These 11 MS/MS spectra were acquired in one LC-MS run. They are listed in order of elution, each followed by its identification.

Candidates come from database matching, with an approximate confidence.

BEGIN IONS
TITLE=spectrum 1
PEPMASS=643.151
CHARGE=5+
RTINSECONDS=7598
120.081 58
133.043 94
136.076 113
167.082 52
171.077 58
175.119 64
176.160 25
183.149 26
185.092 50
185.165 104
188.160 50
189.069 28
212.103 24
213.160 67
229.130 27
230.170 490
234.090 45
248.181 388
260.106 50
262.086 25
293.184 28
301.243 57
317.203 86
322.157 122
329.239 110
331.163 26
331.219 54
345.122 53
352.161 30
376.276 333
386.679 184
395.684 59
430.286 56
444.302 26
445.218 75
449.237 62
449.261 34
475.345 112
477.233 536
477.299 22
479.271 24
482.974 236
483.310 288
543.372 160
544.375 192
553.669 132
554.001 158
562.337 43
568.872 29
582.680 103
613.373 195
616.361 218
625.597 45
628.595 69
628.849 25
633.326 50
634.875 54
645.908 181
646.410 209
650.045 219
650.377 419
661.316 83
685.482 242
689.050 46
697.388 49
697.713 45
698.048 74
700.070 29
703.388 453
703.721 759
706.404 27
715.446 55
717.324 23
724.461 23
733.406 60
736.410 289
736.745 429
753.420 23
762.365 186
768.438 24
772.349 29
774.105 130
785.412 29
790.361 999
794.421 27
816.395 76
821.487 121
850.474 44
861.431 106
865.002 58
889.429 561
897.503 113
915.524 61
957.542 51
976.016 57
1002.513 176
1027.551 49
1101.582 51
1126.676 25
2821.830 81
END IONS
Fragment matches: y(1) 376.276; y(2) 475.345; y(4) 685.482; y(8)++ 568.872; y(10)++ 645.908; y(11)+++ 482.974; y(13)+++ 553.669; y(14)+++ 582.680; y(15)+++ 616.361; y(16)+++ 650.045; y(17)+++ 703.388; y(18)+++ 736.410; y(19)+++ 774.105; b(1) 317.203; b(2) 477.233; b(4) 661.316; b(5) 790.361; b(6) 889.429; b(7) 1002.513; b(8) 1101.582; y(11)-NH3++ 715.446; y(13)-NH3++ 821.487; y(14)-NH3++ 865.002; y(15)-NH3++ 915.524; b(5)-H2O 772.349; a(2) 449.237; a(4) 633.326; a(5) 762.365; a(6) 861.431; internal PS-H2O 167.082; internal PS 185.092; internal VL-CO 185.165; internal VL 213.160; internal C(+57.02)T-CO 234.090; internal VC(+57.02) 260.106; internal C(+57.02)T 262.086; internal C(+57.02)PS 345.122; Imm-C(cam) 133.043; tag ion 230.170; y(11)+++ 13C 483.310; y(13)+++ 13C 554.001; y(10)++ 13C 646.410; y(16)+++ 13C 650.377; y(17)+++ 13C 703.721; y(18)+++ 13C 736.745
Best match: (+229.16)-SC(+57.02)PSEVLVC(+57.02)TTSPDRPGPPTRPLVK(+229.16) as its M+3 isotope
Confidence: secure

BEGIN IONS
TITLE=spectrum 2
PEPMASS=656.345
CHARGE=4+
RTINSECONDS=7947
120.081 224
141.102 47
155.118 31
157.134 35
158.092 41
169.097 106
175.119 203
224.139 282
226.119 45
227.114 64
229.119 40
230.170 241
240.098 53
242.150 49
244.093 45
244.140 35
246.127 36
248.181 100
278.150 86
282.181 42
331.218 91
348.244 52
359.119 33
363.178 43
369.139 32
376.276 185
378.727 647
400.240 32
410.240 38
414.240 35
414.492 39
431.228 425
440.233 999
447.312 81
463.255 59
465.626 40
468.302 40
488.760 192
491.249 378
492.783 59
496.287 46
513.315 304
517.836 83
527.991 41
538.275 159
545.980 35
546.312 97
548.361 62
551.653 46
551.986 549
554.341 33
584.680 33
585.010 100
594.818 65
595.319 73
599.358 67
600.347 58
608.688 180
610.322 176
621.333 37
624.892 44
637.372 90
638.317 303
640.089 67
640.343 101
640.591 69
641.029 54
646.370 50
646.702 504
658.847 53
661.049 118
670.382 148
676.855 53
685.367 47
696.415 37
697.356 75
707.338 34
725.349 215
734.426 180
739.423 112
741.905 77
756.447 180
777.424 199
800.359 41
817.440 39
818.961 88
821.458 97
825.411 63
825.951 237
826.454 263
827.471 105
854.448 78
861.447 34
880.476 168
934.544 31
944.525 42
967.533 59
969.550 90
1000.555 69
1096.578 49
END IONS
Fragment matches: y(1) 175.119; y(4) 513.315; y(6) 756.447; y(6)++ 378.727; y(8)++ 492.783; y(10)++ 621.333; y(11)++ 685.367; y(12)++ 741.905; y(13)++ 777.424; y(14)++ 825.951; b(1) 331.218; b(2) 491.249; b(3) 638.317; b(4) 725.349; y(1)-NH3 158.092; y(4)-NH3 496.287; y(6)-NH3 739.423; y(7)-NH3 854.448; y(8)-NH3 967.533; y(9)-NH3 1096.578; y(11)-NH3++ 676.855; y(14)-NH3++ 817.440; b(4)-H2O 707.338; a(2) 463.255; a(3) 610.322; a(4) 697.356; precursor-CH4SO++++ 640.089; internal PAL 282.181; internal PALQ 410.240; Imm-F 120.081; tag ion 230.170; precursor-CH4SO++++ 13C 640.343; precursor-CH4SO++++ 13C2 640.591; y(14)++ 13C 826.454
Best match: (+229.16)-TC(+57.02)FSM(+15.99)VPALQQELDSRPQLR as its M+1 isotope
Confidence: probable

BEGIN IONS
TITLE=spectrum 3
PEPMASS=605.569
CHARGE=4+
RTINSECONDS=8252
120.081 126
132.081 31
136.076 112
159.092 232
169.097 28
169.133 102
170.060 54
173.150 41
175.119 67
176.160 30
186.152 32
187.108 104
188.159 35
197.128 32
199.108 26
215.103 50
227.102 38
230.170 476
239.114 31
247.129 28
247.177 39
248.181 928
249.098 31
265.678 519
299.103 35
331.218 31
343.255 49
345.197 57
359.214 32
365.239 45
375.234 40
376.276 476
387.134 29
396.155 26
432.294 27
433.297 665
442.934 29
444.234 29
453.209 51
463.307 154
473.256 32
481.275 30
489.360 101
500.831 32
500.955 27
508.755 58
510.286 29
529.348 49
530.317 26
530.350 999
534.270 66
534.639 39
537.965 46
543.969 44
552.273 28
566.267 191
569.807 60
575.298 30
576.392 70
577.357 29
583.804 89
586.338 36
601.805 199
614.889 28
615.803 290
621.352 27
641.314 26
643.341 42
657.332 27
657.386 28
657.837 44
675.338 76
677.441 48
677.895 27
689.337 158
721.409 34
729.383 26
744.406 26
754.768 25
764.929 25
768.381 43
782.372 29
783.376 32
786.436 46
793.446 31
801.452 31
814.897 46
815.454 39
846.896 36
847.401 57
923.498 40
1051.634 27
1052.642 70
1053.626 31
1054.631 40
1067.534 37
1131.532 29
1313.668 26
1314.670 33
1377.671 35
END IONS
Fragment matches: y(1) 376.276; y(2) 433.297; y(3) 530.350; y(3)++ 265.678; b(1) 345.197; b(8) 1131.532; b(8)++ 566.267; b(9)++ 615.803; b(10) 1377.671; b(10)++ 689.337; b(11)++ 782.372; b(12)++ 846.896; b(8)-CH4SO 1067.534; b(10)-CH4SO 1313.668; internal PV-CO 169.133; internal PV 197.128; internal EP-CO 199.108; internal EP 227.102; internal TH 239.114; Imm-F 120.081; Imm-W 159.092; tag ion 230.170; b(12)++ 13C 847.401; b(10)-CH4SO 13C 1314.670
Best match: (+229.16)-DVTHSTM(+15.99)NVFWEPVPGK(+229.16) as its M+1 isotope
Confidence: secure

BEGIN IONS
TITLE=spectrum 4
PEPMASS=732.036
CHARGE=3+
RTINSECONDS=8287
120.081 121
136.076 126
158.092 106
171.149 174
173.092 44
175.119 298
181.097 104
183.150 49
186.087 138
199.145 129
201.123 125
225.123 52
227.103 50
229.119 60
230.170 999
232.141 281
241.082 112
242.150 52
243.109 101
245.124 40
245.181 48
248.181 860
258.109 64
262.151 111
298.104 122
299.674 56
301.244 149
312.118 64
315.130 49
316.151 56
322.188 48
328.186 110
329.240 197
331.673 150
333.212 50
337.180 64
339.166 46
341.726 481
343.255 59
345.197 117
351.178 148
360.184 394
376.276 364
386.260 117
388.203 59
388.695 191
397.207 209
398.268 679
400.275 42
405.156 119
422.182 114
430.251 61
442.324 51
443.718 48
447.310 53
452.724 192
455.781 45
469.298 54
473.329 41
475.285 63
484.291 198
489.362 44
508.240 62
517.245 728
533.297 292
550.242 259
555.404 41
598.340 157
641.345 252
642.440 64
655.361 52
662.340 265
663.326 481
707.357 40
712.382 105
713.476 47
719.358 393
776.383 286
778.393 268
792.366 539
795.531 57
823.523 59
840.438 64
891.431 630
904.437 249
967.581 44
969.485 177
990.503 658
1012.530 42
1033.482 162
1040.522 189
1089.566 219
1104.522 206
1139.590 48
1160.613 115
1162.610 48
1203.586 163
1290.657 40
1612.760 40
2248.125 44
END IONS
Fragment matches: y(1) 175.119; y(2) 262.151; y(3) 422.182; y(4) 550.242; y(5) 663.326; y(6) 792.366; y(7) 891.431; y(8) 990.503; y(9) 1089.566; y(10) 1160.613; b(1) 329.240; b(2) 386.260; b(3) 533.297; b(4) 662.340; b(5) 719.358; b(6) 776.383; b(7) 904.437; b(8) 1033.482; b(9) 1104.522; b(10) 1203.586; y(1)-NH3 158.092; y(2)-NH3 245.124; y(3)-NH3 405.156; b(3)-CH4SO 469.298; b(4)-CH4SO 598.340; b(5)-CH4SO 655.361; b(6)-CH4SO 712.382; b(7)-CH4SO 840.438; b(8)-CH4SO 969.485; b(9)-CH4SO 1040.522; b(10)-CH4SO 1139.590; a(1) 301.244; internal GGQ 243.109; internal GQE 315.130; internal VVE 328.186; tag ion 230.170
Best match: (+229.16)-VGM(+15.99)EGGQEAVVVELQC(+57.02)SR as its M+1 isotope
Confidence: secure

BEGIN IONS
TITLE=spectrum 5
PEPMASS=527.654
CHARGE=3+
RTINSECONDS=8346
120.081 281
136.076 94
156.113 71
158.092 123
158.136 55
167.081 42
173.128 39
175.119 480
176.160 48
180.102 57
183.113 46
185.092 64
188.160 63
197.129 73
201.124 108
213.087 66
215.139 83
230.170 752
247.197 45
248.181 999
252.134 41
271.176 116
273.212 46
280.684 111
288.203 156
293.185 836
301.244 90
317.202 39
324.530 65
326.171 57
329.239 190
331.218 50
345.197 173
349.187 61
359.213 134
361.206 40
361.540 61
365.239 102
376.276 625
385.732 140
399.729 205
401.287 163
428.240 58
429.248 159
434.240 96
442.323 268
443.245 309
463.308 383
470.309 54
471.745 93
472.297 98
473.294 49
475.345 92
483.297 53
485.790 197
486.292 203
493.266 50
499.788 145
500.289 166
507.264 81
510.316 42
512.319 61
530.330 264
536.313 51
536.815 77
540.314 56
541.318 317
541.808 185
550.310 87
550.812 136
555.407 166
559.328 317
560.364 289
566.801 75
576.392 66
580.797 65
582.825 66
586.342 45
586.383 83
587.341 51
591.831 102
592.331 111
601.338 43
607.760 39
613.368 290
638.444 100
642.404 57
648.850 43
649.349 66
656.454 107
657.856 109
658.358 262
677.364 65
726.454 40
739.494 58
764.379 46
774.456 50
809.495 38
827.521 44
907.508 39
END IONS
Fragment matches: y(1) 376.276; y(2) 463.308; y(3) 560.364; y(3)++ 280.684; y(6) 827.521; b(1) 359.213; b(2) 472.297; b(3) 559.328; b(7) 907.508; b(3)-H2O 541.318; a(1) 331.218; tag ion 230.170
Best match: (+229.16)-ELSPPPGLPSK(+229.16) as its M+1 isotope
Confidence: secure

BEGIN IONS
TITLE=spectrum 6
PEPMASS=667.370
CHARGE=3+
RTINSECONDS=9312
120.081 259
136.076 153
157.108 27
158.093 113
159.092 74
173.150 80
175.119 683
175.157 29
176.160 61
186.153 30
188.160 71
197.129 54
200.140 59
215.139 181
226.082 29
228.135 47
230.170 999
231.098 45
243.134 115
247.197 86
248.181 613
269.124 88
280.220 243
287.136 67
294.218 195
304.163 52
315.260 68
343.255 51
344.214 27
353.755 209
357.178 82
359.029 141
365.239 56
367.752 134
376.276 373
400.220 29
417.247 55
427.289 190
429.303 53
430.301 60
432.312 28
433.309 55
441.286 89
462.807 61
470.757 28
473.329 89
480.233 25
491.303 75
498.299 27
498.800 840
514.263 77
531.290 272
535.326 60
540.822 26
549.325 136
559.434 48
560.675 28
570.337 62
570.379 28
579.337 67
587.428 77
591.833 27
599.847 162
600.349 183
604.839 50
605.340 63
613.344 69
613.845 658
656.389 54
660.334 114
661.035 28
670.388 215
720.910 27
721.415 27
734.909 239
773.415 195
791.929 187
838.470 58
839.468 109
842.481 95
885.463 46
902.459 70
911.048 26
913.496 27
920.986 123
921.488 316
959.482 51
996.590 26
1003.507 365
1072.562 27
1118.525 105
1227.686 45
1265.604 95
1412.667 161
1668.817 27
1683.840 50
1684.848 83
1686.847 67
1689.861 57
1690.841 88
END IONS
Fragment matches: y(1) 175.119; y(2) 304.163; y(3) 417.247; y(4) 531.290; y(5) 660.334; y(6) 773.415; y(7) 902.459; y(8) 1003.507; y(9) 1118.525; y(10) 1265.604; y(11) 1412.667; b(1) 587.428; b(1)++ 294.218; b(2)++ 367.752; b(3)++ 441.286; b(4) 996.590; b(4)++ 498.800; b(5)++ 549.325; b(6)++ 613.845; b(7)++ 670.388; b(8)++ 734.909; b(9)++ 791.929; y(1)-H2O 157.108; y(1)-NH3 158.093; y(2)-NH3 287.136; y(3)-NH3 400.220; y(4)-NH3 514.263; b(6)-H2O++ 604.839; b(10)-H2O++ 839.468; a(1) 559.434; precursor-H2O+++ 661.035; internal NL-CO 200.140; internal EL-CO 215.139; internal NL 228.135; internal TE 231.098; internal EL 243.134; internal LEN 357.178; Imm-F 120.081; tag ion 230.170; b(6)-H2O++ 13C 605.340
Best match: (+229.16)-K(+229.16)FFDTELENLER as its M+1 isotope
Confidence: secure

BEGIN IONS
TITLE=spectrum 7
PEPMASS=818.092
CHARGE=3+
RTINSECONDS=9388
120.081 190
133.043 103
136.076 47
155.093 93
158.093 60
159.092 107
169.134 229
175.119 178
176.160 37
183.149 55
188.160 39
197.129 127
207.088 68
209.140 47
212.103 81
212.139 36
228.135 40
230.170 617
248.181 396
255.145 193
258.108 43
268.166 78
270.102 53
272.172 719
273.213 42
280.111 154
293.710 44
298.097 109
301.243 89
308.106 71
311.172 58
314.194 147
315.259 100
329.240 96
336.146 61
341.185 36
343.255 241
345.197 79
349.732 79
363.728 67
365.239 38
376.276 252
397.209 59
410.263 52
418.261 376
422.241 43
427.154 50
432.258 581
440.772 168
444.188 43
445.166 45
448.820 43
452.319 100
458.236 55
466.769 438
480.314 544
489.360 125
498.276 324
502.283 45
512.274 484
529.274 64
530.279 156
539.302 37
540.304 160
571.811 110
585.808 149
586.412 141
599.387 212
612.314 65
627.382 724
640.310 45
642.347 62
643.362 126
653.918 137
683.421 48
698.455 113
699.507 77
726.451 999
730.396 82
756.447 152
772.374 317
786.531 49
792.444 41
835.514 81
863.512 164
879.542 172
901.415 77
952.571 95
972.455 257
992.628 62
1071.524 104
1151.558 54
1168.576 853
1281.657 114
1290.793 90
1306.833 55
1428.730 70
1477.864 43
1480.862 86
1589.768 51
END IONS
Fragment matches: y(1) 175.119; y(2) 272.172; y(4) 458.236; y(5) 529.274; y(7) 772.374; y(8) 901.415; y(9) 972.455; y(10) 1071.524; y(11) 1168.576; y(12) 1281.657; y(13) 1428.730; b(1) 343.255; b(2) 480.314; b(3) 627.382; b(3)++ 314.194; b(4) 726.451; b(4)++ 363.728; b(5) 863.512; b(5)++ 432.258; b(6)++ 512.274; b(7)++ 585.808; b(8)++ 642.347; y(1)-NH3 158.093; y(2)-NH3 255.145; y(11)-NH3 1151.558; a(1) 315.259; a(2) 452.319; a(3) 599.387; a(4) 698.455; a(5) 835.514; internal PV-CO 169.134; internal PV 197.129; internal AEG 258.108; internal PVA 268.166; internal HC(+57.02)-CO 270.102; internal C(+57.02)F-CO 280.111; internal HC(+57.02) 298.097; internal C(+57.02)F 308.106; internal PVAE 397.209; internal AEGW 444.188; internal HC(+57.02)F 445.166; internal PVAEGW 640.310; Imm-F 120.081; Imm-C(cam) 133.043; Imm-W 159.092; tag ion 230.170; y(5) 13C 530.279
Best match: (+229.16)-LHFVHC(+57.02)FLPVAEGWAGEPR as its M+1 isotope
Confidence: secure

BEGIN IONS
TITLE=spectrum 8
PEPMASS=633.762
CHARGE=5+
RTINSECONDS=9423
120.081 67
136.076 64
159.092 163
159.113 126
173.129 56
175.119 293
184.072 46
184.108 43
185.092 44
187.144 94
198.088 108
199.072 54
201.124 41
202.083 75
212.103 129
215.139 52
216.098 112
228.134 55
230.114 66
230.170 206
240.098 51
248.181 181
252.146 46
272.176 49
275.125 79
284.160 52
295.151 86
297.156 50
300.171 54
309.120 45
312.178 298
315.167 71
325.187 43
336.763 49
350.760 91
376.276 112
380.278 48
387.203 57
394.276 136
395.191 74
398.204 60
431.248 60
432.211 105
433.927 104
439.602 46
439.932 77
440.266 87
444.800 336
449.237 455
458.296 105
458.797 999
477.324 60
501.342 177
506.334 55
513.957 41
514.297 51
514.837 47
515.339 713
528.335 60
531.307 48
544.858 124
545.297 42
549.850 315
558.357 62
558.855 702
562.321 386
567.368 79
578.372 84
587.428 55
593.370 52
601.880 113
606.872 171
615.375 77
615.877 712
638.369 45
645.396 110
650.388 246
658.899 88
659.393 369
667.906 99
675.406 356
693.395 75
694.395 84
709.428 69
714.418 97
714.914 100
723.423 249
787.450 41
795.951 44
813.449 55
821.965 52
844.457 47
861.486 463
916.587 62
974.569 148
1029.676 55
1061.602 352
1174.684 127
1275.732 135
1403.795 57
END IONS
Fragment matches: y(1) 175.119; y(2) 312.178; y(3) 449.237; y(4) 562.321; y(5) 675.406; y(6) 861.486; y(6)++ 431.248; y(7) 974.569; y(8) 1061.602; y(8)++ 531.307; y(9) 1174.684; y(10) 1275.732; y(10)++ 638.369; y(11) 1403.795; b(1) 587.428; b(2)++ 350.760; b(3)++ 394.276; b(4) 916.587; b(4)++ 458.797; b(5) 1029.676; b(5)++ 515.339; b(6)++ 558.855; b(7)++ 615.877; b(8)++ 659.393; b(9)++ 723.423; b(10)++ 787.450; y(2)-NH3 295.151; y(3)-NH3 432.211; y(4)-NH3 545.297; y(6)-NH3 844.457; y(11)-H2O++ 693.395; b(5)-H2O++ 506.334; b(6)-H2O++ 549.850; b(7)-H2O++ 606.872; b(8)-H2O++ 650.388; b(9)-H2O++ 714.418; b(9)-NH3++ 714.914; b(11)-H2O++ 821.965; internal LS-CO 173.129; internal SN-H2O 184.072; internal TL-CO 187.144; internal SQ-H2O 198.088; internal LS 201.124; internal SN 202.083; internal QT-H2O 212.103; internal TL 215.139; internal SQ 216.098; internal VQ 228.134; internal QT 230.114; internal LW-CO 272.176; internal HH 275.125; internal LSN-H2O 297.156; internal LW 300.171; internal LSN 315.167; internal SLW 387.203; Imm-W 159.092; tag ion 230.170
Best match: (+229.16)-K(+229.16)LSELSNSQQSVQTLSLWLIHHR as its M+2 isotope
Confidence: secure

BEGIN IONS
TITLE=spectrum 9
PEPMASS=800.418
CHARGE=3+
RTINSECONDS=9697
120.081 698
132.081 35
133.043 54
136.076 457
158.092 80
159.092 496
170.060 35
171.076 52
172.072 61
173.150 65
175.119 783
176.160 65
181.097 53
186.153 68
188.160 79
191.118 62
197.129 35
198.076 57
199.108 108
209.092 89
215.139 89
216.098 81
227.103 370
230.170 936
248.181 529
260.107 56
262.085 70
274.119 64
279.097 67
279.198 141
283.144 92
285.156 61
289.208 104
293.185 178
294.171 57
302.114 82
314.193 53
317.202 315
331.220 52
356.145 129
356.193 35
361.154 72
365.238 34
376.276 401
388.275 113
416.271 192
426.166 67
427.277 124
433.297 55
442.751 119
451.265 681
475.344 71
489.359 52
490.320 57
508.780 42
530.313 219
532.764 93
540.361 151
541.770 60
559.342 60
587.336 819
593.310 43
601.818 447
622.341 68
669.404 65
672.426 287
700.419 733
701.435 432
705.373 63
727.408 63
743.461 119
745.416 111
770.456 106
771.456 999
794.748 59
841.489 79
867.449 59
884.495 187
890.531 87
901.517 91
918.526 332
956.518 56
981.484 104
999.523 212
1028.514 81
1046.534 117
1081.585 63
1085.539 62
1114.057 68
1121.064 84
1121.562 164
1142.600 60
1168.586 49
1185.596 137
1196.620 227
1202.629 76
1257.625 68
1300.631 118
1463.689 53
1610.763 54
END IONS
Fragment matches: y(1) 175.119; y(2) 331.220; y(4)++ 279.198; y(7) 901.517; y(7)++ 451.265; y(8)++ 508.780; y(9) 1202.629; y(9)++ 601.818; b(1) 317.202; b(2) 416.271; b(3) 530.313; b(4) 587.336; b(5) 700.419; b(6) 771.456; b(7) 918.526; b(8) 1081.585; b(9) 1196.620; y(1)-NH3 158.092; y(2)-NH3 314.193; y(3)-NH3 427.277; y(4)-NH3 540.361; y(5)-NH3 669.404; y(6)-NH3 770.456; y(7)-NH3 884.495; y(7)-NH3++ 442.751; y(8)-NH3 999.523; y(9)-NH3 1185.596; y(9)-NH3++ 593.310; y(10)-NH3 1300.631; y(11)-NH3 1463.689; y(12)-NH3 1610.763; a(1) 289.208; a(2) 388.275; a(4) 559.342; a(5) 672.426; a(6) 743.461; a(7) 890.531; internal NG 172.072; internal NT 216.098; internal DW-CO 274.119; internal YD 279.097; internal NGL 285.156; internal DW 302.114; internal NGLA 356.193; internal FYD 426.166; Imm-F 120.081; Imm-Y 136.076; Imm-W 159.092; tag ion 230.170
Best match: (+229.16)-SVNGLAFYDWDNTELIRR as its M+1 isotope
Confidence: secure

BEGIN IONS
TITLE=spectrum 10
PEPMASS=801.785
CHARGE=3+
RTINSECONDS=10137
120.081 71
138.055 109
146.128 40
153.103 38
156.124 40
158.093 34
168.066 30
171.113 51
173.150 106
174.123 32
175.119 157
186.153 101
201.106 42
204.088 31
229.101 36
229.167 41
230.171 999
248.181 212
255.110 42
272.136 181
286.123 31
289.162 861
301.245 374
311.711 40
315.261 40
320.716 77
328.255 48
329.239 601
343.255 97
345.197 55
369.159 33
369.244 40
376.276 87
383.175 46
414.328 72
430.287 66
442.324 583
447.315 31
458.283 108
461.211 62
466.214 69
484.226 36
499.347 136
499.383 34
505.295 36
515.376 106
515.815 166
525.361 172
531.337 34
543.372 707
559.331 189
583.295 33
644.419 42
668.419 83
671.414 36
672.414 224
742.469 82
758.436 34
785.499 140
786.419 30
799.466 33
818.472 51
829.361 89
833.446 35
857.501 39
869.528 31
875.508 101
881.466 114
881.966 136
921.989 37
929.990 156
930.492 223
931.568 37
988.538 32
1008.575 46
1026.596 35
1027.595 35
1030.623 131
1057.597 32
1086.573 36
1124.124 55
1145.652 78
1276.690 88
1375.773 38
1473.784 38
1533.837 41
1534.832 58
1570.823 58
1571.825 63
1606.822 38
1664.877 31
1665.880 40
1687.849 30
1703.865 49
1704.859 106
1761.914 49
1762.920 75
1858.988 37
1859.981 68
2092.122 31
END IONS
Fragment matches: y(1) 175.119; y(2) 289.162; y(4) 461.211; y(5) 818.472; y(7) 1030.623; y(7)++ 515.815; y(8) 1145.652; y(9) 1276.690; y(10) 1375.773; y(12) 1533.837; y(13) 1664.877; y(14) 1761.914; y(14)++ 881.466; y(15) 1858.988; y(15)++ 929.990; b(1) 329.239; b(2) 442.324; b(3) 543.372; b(8) 1026.596; y(1)-NH3 158.093; y(2)-NH3 272.136; b(3)-H2O 525.361; b(8)-H2O 1008.575; a(1) 301.245; a(2) 414.328; a(3) 515.376; internal PM-CO 201.106; internal PM 229.101; internal PMG 286.123; internal PPMG 383.175; internal PPMGT 484.226; internal PPMGTV 583.295; tag ion 230.171; y(14)++ 13C 881.966; y(15)++ 13C 930.492; b(8) 13C 1027.595; y(12) 13C 1534.832; y(13) 13C 1665.880; y(14) 13C 1762.920; y(15) 13C 1859.981
Best match: (+229.16)-VLTPPMGTVMDVLK(+229.16)GDNR as its M+2 isotope
Confidence: secure

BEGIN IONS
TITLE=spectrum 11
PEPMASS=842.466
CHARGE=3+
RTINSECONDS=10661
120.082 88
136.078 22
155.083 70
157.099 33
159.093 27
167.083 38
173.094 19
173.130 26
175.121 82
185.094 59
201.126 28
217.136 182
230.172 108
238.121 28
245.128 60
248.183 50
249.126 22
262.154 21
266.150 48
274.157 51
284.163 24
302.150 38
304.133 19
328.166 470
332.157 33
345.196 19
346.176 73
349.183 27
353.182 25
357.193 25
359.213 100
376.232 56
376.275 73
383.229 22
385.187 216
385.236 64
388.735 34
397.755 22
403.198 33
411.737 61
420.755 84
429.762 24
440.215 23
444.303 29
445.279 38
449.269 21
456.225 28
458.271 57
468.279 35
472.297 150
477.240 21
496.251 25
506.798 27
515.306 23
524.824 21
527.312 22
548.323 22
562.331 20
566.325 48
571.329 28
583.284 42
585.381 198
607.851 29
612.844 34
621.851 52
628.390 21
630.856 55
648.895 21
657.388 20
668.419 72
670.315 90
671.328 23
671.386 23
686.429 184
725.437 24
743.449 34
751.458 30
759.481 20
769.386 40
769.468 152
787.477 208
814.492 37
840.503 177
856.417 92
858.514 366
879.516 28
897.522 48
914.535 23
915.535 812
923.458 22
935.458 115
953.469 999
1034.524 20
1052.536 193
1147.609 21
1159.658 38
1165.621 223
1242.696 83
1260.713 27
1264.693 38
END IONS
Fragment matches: y(1) 175.121; y(2) 262.154; y(3) 349.183; y(4) 496.251; y(5) 583.284; y(6) 670.315; y(7) 769.386; y(8) 856.417; y(9) 953.469; y(9)++ 477.240; y(10) 1052.536; y(11) 1165.621; y(12) 1264.693; b(1) 359.213; b(2) 472.297; b(3) 585.381; b(4) 686.429; b(5) 787.477; b(6) 858.514; b(7) 915.535; b(9) 1159.658; b(10) 1260.713; y(3)-NH3 332.157; y(9)-H2O 935.458; y(10)-H2O 1034.524; y(11)-H2O 1147.609; b(4)-H2O 668.419; b(5)-H2O 769.468; b(6)-H2O 840.503; b(7)-H2O 897.522; b(10)-H2O 1242.696; a(2) 444.303; a(5) 759.481; internal GP 155.083; internal PS-CO 157.099; internal PS-H2O 167.083; internal TA 173.094; internal PS 185.094; internal PF-CO 217.136; internal PF 245.128; internal FT 249.126; internal VPS-H2O 266.150; internal VPS 284.163; internal GPF 302.150; internal PFT-H2O 328.166; internal PFT 346.176; internal VPSV 383.229; internal GPFT 403.198; Imm-F 120.082; tag ion 230.172
Best match: (+229.16)-EILTTAGPFTVLVPSVSSFSSR as its M+1 isotope
Confidence: secure

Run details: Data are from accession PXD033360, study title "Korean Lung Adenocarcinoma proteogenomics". Material from Homo sapiens was analysed. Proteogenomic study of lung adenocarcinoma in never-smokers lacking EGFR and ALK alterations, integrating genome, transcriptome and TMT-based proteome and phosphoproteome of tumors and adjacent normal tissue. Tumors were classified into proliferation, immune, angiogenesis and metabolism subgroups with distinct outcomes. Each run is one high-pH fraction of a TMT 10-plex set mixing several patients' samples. Sample details: material: lung tissue; clinical group: never-smoker lung adenocarcinoma without EGFR or ALK alteration; extract: tryptic peptides, high-pH reversed-phase fraction, global proteome; fraction: 1. Protein digestion was performed with trypsin. Acquired on Q Exactive with HCD.